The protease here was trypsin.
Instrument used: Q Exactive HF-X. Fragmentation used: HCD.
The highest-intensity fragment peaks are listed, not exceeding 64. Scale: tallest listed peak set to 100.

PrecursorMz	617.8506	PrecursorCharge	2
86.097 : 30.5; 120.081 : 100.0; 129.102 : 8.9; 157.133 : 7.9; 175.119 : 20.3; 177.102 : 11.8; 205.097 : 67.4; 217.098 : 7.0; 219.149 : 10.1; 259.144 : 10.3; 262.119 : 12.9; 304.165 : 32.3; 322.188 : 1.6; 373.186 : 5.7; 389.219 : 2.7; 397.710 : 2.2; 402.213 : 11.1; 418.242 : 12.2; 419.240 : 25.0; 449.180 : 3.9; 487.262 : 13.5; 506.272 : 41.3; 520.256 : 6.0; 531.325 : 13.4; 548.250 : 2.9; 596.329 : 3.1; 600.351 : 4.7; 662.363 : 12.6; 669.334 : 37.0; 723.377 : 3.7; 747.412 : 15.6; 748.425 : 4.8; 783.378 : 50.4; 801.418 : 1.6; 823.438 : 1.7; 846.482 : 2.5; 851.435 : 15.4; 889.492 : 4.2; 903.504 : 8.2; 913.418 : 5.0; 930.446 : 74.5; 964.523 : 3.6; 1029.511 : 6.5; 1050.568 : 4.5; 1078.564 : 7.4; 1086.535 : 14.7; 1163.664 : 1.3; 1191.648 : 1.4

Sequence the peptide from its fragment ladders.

Taking the precursor at m/z 617.8506 with its charge of 2+, we get a neutral mass of 1233.687 Da.

y fragments, read from the C-terminus, starting with one water and one proton (19.018):
y1 175.119: +156.101 = R
y ion 487.262: +312.143 = a stretch that the mass alone does not identify
y ion 600.351: +113.089 = L/I
y ion 747.412: +147.061 = F
y ion 846.482: +99.070 = V
y ion 903.504: +57.022 = G
y ion 1050.568: +147.064 = F
y ion 1163.664: +113.096 = L/I
Intact peptide (MH+) less the final y ion: 71.03 = A

That gives ALFGVFL<312.143>R; these steps do not settle the rest. I and L are not distinguished.

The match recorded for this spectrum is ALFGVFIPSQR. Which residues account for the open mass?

- PSQ: calculated 312.143, observed 312.143
The whole peptide comes to 1233.687 Da, against 1233.687 measured.

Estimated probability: 99%
Assignments: [(175.119, "y_1"), (487.262, "y_4"), (600.351, "y_5"), (747.412, "y_6"), (846.482, "y_7"), (903.504, "y_8"), (1050.568, "y_9"), (1163.664, "y_10"), (389.219, "b_4"), (373.186, "y_3-17"), (157.133, "a_2"), (304.165, "internal FGV"), (86.097, "imm(L/I)"), (120.081, "imm(F)")]